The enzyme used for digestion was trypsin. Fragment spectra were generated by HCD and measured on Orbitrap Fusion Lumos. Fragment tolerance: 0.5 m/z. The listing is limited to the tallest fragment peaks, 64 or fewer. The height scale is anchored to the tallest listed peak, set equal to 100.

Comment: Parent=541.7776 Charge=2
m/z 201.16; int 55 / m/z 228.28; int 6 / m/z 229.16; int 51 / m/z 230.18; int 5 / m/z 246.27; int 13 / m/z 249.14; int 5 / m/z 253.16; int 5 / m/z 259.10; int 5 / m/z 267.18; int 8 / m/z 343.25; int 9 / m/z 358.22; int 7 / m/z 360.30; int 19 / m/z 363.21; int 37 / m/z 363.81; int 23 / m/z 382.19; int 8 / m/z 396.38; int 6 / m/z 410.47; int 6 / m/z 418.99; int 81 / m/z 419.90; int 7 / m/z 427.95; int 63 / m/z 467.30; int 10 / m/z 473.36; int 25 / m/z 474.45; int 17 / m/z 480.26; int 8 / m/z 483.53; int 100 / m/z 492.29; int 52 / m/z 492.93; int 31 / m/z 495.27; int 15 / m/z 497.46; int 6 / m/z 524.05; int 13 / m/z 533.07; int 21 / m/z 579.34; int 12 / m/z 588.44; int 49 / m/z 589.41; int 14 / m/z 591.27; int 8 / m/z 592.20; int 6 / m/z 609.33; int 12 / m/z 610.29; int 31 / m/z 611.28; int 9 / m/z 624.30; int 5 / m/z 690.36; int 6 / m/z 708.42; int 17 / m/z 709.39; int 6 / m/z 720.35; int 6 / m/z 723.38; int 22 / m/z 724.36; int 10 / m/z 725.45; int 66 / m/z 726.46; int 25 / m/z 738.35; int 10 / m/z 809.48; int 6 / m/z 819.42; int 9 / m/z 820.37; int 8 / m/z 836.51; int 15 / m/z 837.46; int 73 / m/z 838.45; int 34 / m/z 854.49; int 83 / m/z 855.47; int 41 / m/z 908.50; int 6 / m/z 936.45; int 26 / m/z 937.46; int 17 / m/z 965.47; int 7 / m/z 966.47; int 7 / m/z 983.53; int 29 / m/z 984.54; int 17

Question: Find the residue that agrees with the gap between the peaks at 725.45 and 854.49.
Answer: The match is glutamate (E): gap 129.04, residue mass 129.04.

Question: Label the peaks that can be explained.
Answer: 246.27 y2, 360.30 y3, 473.36 y4, 588.44 y5, 725.45 y6, 363.21 y6 2+, 854.49 y7, 427.95 y7 2+, 983.53 y8, 492.29 y8 2+, 229.16 b2, 358.22 b3, 495.27 b4, 610.29 b5, 723.38 b6, 837.46 b7, 936.45 b8, 228.28 y2-H2O, 343.25 y3-NH3, 708.42 y6-NH3, 836.51 y7-H2O, 965.47 y8-H2O, 966.47 y8-NH3, 819.42 b7-H2O, 201.16 a2, 467.30 a4, 809.48 a7, 908.50 a8, 533.07 parent-H2O 2+, 589.41 y5 isotope, 611.28 b5 isotope, 709.39 y6-NH3 isotope, 724.36 b6 isotope, 726.46 y6 isotope, 838.45 b7 isotope, 855.47 y7 isotope, 937.46 b8 isotope, 984.54 y8 isotope

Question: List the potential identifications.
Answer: {"VEEHDINVK": "99%"}

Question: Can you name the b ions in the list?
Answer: b2, b3, b4, b5, b6, b7 and b8.

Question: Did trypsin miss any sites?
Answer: No site was missed.

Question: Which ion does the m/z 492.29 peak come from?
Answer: That's y8 2+ at m/z 492.29, in other words the last 8 residues (EEHDINVK), charge 2+.